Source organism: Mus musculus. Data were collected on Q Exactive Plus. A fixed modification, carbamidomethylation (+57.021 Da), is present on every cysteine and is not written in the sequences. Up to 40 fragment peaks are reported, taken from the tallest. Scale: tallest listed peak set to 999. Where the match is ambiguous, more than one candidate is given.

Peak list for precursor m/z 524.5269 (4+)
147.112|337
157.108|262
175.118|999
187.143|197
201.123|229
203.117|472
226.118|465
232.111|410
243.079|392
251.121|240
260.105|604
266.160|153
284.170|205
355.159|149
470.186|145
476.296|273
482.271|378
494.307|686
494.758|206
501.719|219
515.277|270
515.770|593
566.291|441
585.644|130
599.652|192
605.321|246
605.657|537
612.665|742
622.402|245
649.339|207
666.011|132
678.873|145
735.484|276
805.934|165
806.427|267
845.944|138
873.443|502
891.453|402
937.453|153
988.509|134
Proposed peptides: not identified